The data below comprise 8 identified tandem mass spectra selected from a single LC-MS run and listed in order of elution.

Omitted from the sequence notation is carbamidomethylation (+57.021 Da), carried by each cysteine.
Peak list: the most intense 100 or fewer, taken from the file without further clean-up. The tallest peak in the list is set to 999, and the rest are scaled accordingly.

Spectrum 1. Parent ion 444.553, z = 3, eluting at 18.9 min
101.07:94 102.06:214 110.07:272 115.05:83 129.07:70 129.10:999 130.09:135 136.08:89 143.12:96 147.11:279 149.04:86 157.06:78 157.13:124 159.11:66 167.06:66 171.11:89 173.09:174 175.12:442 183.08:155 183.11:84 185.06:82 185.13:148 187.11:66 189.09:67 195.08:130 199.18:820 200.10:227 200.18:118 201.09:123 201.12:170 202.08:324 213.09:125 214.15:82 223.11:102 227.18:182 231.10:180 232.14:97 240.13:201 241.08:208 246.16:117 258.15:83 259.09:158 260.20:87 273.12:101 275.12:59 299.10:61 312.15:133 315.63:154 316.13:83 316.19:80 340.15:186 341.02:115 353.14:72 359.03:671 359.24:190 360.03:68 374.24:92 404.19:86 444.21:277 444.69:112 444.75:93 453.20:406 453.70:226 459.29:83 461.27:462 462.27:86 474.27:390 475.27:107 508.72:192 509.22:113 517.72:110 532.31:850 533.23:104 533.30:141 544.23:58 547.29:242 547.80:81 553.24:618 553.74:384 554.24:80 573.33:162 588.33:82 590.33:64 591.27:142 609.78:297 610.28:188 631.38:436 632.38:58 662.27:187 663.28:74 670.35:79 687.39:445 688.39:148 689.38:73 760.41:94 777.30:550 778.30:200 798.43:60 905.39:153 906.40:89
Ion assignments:
199.18 a2+
553.24 y9++
777.30 y6+
175.12 y1+
453.20 y7++
553.74 y9++ 13C
609.78 y10++
453.70 y7++ 13C
102.06 E immonium
778.30 y6+ 13C
508.72 y8-H2O++
610.28 y10++ 13C
662.27 y5+
227.18 b2+
905.39 y7+
200.18 a2+ 13C
509.22 y8-H2O++ 13C
517.72 y8++
533.23 y4+
273.12 y2-NH3+
906.40 y7+ 13C
404.19 y3+
554.24 y9++ 13C2
544.23 y9-H2O++
Best candidate: LLAEKDEENDR
ID confidence: confident, 99%
Modified residues: none; Species: Giardia intestinalis
Likely co-fragmented peptide: EEVASNLK, charge 2, m/z 445.23; its peaks: y1+ 147.11, b2+ 259.09, y2+ 260.20, y3+ 374.24, y4+ 461.27, y5+ 532.31, y6+ 631.38

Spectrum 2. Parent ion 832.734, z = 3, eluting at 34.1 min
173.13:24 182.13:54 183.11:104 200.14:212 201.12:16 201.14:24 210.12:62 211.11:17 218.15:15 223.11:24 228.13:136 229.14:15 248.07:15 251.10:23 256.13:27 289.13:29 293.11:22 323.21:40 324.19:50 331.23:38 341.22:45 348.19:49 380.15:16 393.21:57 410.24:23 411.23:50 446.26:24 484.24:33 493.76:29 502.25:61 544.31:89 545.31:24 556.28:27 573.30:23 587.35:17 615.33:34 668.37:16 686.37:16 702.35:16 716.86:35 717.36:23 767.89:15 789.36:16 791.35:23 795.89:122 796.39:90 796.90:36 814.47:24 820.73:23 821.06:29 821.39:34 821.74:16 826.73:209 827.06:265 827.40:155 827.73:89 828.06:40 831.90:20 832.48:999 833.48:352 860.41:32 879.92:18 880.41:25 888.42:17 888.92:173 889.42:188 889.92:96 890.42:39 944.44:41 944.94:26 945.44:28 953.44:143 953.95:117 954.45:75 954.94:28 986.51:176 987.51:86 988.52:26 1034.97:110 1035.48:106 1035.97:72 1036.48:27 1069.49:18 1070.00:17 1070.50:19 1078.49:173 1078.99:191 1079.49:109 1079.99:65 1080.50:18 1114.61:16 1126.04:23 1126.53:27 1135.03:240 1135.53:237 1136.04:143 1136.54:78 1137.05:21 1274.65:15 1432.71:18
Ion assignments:
827.06 parent-H2O+++ 13C
1135.03 y22++
1135.53 y22++ 13C
200.14 a2+
826.73 parent-H2O+++
1078.99 y21++ 13C
889.42 y18++ 13C
986.51 y10+
888.92 y18++
1078.49 y21++
827.40 parent-H2O+++ 13C2
1136.04 y22++ 13C2
953.44 y19++
228.13 b2+
795.89 y16++
953.95 y19++ 13C
1034.97 y20++
1079.49 y21++ 13C2
1035.48 y20++ 13C
183.11 internal LS-H2O
889.92 y18++ 13C2
796.39 y16++ 13C
827.73 parent-H2O+++ 13C3
544.31 y6+
987.51 y10+ 13C
1136.54 y22++ 13C3
954.45 y19++ 13C2
1035.97 y20++ 13C2
1079.99 y21++ 13C3
210.12 b2-H2O+
324.19 b3-NH3+
411.23 b4-NH3+
348.19 y4+
341.22 b3+
944.44 y19-H2O++
323.21 b3-H2O+
890.42 y18++ 13C3
796.90 y16++ 13C2
716.86 y14++
860.41 y17++
289.13 internal CK
493.76 y10++
945.44 y19-H2O++ 13C2
1036.48 y20++ 13C3
1126.53 y22-H2O++ 13C
988.52 y10+ 13C2
944.94 y19-H2O++ 13C
880.41 y18-NH3++
173.13 internal LS-CO
223.11 internal SY-CO
545.31 y6+ 13C
201.14 a2+ 13C
573.30 b5-H2O+
1126.04 y22-H2O++
410.24 b4-H2O+
251.10 internal SY
717.36 y14++ 13C
293.11 internal YE
1070.50 y21-H2O++ 13C2
1069.49 y21-H2O++
1432.71 y14+
879.92 y18-H2O++
211.11 b2-NH3+
1070.00 y21-H2O++ 13C
888.42 b8-H2O+
1114.61 y11+
380.15 internal SYE
201.12 internal LS
702.35 b6-H2O+
1274.65 y12+
229.14 b2+ 13C
Best candidate: QVLSYEGEGTGTCKPGCKPVSGGK
ID confidence: confident, 99%
Modified residues: only the fixed ones; Species: Giardia intestinalis

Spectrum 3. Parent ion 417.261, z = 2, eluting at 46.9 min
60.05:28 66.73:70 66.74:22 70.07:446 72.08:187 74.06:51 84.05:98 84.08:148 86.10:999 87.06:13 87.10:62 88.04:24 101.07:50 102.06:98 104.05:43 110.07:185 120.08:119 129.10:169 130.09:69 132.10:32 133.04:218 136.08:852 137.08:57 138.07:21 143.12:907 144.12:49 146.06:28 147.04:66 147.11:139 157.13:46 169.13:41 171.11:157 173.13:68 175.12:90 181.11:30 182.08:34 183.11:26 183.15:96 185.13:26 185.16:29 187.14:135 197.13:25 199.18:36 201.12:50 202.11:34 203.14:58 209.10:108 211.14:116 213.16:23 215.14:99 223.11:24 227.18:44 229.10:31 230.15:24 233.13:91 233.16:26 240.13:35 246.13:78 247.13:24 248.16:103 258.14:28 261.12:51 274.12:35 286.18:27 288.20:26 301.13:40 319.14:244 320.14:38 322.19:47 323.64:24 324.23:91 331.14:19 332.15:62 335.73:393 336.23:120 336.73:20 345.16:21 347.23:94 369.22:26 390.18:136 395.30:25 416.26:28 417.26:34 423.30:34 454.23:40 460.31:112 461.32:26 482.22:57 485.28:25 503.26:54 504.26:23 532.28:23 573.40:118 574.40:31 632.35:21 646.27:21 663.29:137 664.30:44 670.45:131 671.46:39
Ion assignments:
86.10 L/I immonium
136.08 Y immonium
70.07 P immonium
335.73 y6++
72.08 V immonium
129.10 y1-H2O+
84.08 K-NH3 immonium
147.11 y1+
670.45 y6+
336.23 y6++ 13C
573.40 y5+
211.14 internal PL
460.31 y4+
248.16 y2+
183.15 internal PL-CO
347.23 y3+
233.13 a2+
324.23 internal PLI
130.09 y1-NH3+
173.13 internal VT-CO
87.10 L/I immonium 13C
137.08 Y immonium 13C
261.12 b2+
74.06 T immonium
201.12 internal VT
227.18 internal LI
671.46 y6+ 13C
199.18 internal LI-CO
423.30 internal PLIV
574.40 y5+ 13C
185.16 internal IV-CO
461.32 y4+ 13C
183.11 internal VT-H2O
230.15 y2-H2O+
213.16 internal IV
336.73 y6++ 13C2
Best candidate: YPLIVTK
ID confidence: confident, 99%
Modified residues: none; Species: Giardia intestinalis

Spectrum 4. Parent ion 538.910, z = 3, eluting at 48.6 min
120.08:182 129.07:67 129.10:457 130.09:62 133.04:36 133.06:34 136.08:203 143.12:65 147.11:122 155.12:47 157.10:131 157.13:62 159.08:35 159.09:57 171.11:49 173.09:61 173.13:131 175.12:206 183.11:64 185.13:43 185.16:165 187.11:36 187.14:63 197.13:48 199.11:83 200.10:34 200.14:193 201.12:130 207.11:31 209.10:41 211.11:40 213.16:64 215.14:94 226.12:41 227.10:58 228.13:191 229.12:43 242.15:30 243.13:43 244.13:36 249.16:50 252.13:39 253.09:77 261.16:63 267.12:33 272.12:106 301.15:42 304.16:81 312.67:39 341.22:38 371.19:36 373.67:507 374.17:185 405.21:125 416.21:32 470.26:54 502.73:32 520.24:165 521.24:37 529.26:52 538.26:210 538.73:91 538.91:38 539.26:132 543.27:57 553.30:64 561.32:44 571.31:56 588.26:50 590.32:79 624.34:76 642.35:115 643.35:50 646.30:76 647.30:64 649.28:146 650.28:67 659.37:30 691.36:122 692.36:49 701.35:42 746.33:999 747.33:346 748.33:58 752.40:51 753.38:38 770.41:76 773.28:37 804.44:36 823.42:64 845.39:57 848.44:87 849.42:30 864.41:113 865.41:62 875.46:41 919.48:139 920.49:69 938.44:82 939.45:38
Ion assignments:
129.10 y1-H2O+
120.08 F immonium
147.11 y1+
646.30 y12++
261.16 y3+
130.09 y1-NH3+
209.10 b2+
538.91 parent+++
244.13 y3-NH3+
187.11 y2-NH3+
133.04 C(cam) immonium
502.73 y9++
Best candidate: AHDGMVHCLDAFGGK
ID confidence: fairly confident, 90%
Modified residues: only the fixed ones; Species: Giardia intestinalis
Likely co-fragmented peptide: VQLETAQVPEDTER, charge 3, m/z 538.94; its peaks: y1+ 175.12, b2+ 228.13, y2+ 304.16, b3+ 341.22, y3+ 405.21, b4+ 470.26, y4+ 520.24, b5+ 571.31, b6+ 642.35, y5+ 649.28, y6+ 746.33, b7+ 770.41, y7+ 845.39

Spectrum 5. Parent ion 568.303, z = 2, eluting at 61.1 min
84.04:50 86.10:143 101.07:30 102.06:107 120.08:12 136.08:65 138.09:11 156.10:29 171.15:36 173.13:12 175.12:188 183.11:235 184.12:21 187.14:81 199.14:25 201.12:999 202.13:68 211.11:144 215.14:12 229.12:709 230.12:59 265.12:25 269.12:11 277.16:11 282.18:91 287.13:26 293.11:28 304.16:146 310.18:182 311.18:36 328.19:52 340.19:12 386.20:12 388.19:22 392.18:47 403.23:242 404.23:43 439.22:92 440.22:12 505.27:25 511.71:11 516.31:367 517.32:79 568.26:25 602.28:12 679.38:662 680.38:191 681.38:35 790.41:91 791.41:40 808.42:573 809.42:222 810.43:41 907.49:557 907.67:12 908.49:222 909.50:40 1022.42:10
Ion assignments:
201.12 a2+
229.12 b2+
679.38 y5+
808.42 y6+
907.49 y7+
516.31 y4+
403.23 y3+
809.42 y6+ 13C
908.49 y7+ 13C
680.38 y5+ 13C
175.12 y1+
310.18 b3-H2O+
304.16 y2+
211.11 b2-H2O+
86.10 L/I immonium
102.06 a1+
439.22 b4-H2O+
790.41 y6-H2O+
517.32 y4+ 13C
202.13 a2+ 13C
136.08 Y immonium
230.12 b2+ 13C
328.19 b3+
84.04 E-H2O immonium
392.18 internal VEY
404.23 y3+ 13C
810.43 y6+ 13C2
791.41 y6-H2O+ 13C
909.50 y7+ 13C2
311.18 b3-H2O+ 13C
171.15 internal VV-CO
681.38 y5+ 13C2
293.11 internal EY
287.13 y2-NH3+
265.12 internal EY-CO
199.14 internal VV
505.27 internal VEYL
602.28 b5-H2O+
440.22 b4-H2O+ 13C
386.20 y3-NH3+
340.19 y5++
277.16 internal YL
Best candidate: EVVEYLVER
ID confidence: confident, 99%
Modified residues: none; Species: Giardia intestinalis

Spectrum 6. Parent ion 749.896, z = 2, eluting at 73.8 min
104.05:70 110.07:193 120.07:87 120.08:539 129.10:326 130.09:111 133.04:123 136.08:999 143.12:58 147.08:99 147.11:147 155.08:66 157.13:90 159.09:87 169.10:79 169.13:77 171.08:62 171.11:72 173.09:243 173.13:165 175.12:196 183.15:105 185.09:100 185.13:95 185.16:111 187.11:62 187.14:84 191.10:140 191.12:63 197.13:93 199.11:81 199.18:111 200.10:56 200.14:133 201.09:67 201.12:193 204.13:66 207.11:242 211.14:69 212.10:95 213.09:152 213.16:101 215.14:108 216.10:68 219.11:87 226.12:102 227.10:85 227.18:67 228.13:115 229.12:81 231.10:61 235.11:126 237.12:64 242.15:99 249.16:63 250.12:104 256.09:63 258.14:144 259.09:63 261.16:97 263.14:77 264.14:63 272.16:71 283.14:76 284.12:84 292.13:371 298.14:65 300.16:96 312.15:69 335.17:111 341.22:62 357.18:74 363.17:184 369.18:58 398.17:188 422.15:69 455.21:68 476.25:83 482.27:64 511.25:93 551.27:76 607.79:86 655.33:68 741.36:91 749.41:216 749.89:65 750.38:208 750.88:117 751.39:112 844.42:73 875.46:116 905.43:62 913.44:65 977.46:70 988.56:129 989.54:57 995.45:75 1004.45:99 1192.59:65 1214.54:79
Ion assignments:
129.10 y1-H2O+
398.17 b4+
213.09 b2+
147.11 y1+
875.46 y8+
130.09 y1-NH3+
185.09 a2+
261.16 y2+
511.25 b5+
284.12 b3+
476.25 y4+
Best candidate: DPANILNATLSQNK
ID confidence: fairly confident, 90%
Modified residues: none; Species: Giardia intestinalis

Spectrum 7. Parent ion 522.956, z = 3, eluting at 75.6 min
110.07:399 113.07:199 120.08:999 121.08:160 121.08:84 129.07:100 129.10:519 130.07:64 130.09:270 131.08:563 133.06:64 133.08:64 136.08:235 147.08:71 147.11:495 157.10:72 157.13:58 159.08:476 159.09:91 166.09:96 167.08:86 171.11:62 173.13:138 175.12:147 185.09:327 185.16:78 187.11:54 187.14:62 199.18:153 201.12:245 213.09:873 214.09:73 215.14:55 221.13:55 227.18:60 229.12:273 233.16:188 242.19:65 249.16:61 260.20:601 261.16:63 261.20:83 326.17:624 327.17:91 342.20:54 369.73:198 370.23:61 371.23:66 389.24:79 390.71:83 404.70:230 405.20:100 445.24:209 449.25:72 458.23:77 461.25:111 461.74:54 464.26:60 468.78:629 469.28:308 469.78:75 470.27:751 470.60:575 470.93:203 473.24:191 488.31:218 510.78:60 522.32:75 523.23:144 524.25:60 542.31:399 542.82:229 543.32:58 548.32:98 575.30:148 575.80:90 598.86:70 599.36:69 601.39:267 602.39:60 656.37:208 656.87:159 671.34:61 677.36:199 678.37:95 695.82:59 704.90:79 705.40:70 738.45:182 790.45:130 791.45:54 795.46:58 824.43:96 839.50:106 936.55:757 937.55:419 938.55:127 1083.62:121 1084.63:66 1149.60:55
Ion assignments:
120.08 F immonium
213.09 internal PD
936.55 y8+
470.27 y12+++
468.78 y8++
326.17 internal PDL
260.20 y2+
470.60 y12+++ 13C
131.08 a2+
129.10 y1-H2O+
147.11 y1+
159.08 b2+
937.55 y8+ 13C
542.31 y9++
110.07 H immonium
185.09 internal SP
469.28 y8++ 13C
229.12 internal DL
130.09 y1-NH3+
601.39 y5+
201.12 internal DL-CO
542.82 y9++ 13C
488.31 y4+
656.37 y11++
470.93 y12+++ 13C2
677.36 internal PTHIVE
369.73 y6++
473.24 internal PDLF
233.16 internal LF-CO
738.45 y6+
656.87 y11++ 13C
938.55 y8+ 13C2
1083.62 y9+
839.50 y7+
548.32 internal PTHIV
678.37 internal PTHIVE 13C
327.17 internal PDL 13C
167.08 internal SP-H2O
121.08 F immonium 13C
261.20 y2+ 13C
389.24 y3+
704.90 y12++
469.78 y8++ 13C2
214.09 internal PD 13C
449.25 internal PTHI
157.10 internal SP-CO
598.86 y10++
705.40 y12++ 13C
599.36 y10++ 13C
1084.63 y9+ 13C
371.23 y3-H2O+
242.19 y2-H2O+
261.16 internal LF
370.23 y6++ 13C
671.34 internal PDLFPT
602.39 y5+ 13C
543.32 y9++ 13C2
342.20 internal IVE
Best candidate: ASPDLFPTHIVELK
ID confidence: confident, 99%
Modified residues: none

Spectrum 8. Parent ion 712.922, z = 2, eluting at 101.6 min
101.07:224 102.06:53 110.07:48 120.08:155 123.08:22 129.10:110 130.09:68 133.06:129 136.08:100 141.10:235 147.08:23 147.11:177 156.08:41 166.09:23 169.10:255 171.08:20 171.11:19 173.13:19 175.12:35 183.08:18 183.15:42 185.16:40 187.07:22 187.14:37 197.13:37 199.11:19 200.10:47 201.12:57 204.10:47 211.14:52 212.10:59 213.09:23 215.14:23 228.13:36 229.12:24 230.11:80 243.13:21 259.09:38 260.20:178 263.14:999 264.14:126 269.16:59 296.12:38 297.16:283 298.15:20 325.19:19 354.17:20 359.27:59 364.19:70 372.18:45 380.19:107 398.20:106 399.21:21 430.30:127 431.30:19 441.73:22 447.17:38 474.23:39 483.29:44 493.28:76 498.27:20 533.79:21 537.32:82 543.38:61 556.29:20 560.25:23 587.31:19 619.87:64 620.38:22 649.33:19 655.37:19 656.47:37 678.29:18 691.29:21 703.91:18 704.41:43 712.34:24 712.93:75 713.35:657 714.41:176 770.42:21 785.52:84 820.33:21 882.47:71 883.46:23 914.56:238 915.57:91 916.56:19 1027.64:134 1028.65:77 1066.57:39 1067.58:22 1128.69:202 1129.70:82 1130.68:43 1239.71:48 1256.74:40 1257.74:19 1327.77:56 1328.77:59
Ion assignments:
297.16 b3+
169.10 b2+
914.56 y8+
141.10 a2+
101.07 Q immonium
1128.69 y10+
260.20 y2+
147.11 y1+
1027.64 y9+
430.30 y4+
129.10 y1-H2O+
380.19 b4-H2O+
398.20 b4+
915.57 y8+ 13C
785.52 y7+
1129.70 y10+ 13C
230.11 internal QT
1028.65 y9+ 13C
493.28 b5-H2O+
882.47 b8+
130.09 y1-NH3+
619.87 y11-H2O++
543.38 y5+
269.16 a3+
359.27 y3+
212.10 internal QT-H2O
1328.77 y12+ 13C
1327.77 y12+
102.06 E immonium
1239.71 y11-NH3+
200.10 internal AQ
372.18 internal IEE
704.41 parent-NH3++
1256.74 y11+
1066.57 b10+
259.09 internal EE
656.47 y6+
197.13 internal TI-H2O
187.14 internal TI-CO
215.14 internal TI
620.38 y11-H2O++ 13C
243.13 internal IE
399.21 b4+ 13C
354.17 internal IEE-H2O
431.30 y4+ 13C
1257.74 y11+ 13C
171.11 internal AV
703.91 parent-H2O++
Best candidate: PAQTIEELIAVIK
ID confidence: confident, 99%
Modified residues: none

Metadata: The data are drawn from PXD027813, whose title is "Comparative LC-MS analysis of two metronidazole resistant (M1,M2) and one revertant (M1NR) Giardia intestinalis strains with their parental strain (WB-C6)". The analysed material came from Giardia lamblia ATCC 50803. The sample: material: trophozoite cells; medium: TYI-S-33; strain: WB-C6; genotype: parental, metronidazole sensitive. Proteins were proteolysed with trypsin. MS2 spectra: HCD, acquired on Q Exactive Plus.